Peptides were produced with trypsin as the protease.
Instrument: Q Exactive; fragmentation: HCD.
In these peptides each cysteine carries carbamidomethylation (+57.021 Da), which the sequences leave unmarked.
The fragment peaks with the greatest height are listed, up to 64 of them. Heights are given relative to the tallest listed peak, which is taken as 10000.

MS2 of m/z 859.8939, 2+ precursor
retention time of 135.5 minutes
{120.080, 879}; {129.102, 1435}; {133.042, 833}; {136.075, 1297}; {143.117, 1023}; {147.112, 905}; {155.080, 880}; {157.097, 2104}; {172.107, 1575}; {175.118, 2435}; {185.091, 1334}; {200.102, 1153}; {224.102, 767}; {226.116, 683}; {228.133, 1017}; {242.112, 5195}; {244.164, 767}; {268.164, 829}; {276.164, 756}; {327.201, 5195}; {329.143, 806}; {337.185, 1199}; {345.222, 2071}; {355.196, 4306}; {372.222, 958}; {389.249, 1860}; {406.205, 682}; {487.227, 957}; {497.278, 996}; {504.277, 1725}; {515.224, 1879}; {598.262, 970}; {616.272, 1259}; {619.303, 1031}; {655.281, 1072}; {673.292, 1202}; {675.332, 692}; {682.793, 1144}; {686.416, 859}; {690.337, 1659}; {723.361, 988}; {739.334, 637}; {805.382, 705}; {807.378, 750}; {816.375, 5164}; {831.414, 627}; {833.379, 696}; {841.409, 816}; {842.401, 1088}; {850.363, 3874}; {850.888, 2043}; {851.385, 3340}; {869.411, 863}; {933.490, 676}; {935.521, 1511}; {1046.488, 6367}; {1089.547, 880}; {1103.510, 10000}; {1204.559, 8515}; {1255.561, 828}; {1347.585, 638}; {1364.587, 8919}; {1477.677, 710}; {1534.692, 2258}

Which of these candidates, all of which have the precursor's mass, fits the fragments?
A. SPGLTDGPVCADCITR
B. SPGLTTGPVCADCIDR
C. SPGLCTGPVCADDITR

C, which is SPGLCTGPVCADDITR.

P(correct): 99%
Marked peaks: [(133.042, "imm C(cam)"), (155.080, "int. PG"), (157.097, "a2"), (175.118, "y1"), (185.091, "b2"), (224.102, "b3-18"), (242.112, "b3"), (268.164, "int. PGL"), (276.164, "y2"), (327.201, "a4"), (337.185, "b4-18"), (355.196, "b4"), (372.222, "y3-17"), (389.249, "y3"), (487.227, "a5"), (504.277, "y4"), (515.224, "b5"), (598.262, "b6-18"), (616.272, "b6"), (619.303, "y5"), (655.281, "b7-18"), (673.292, "b7"), (682.793, "y12^2"), (690.337, "y6"), (739.334, "y13^2"), (807.378, "y15-18^2"), (816.375, "y15^2"), (850.363, "y7"), (850.888, "parent-18^2"), (851.385, "parent-17^2"), (869.411, "b9"), (1046.488, "y9"), (1103.510, "y10"), (1204.559, "y11"), (1364.587, "y12"), (1477.677, "y13"), (1534.692, "y14")]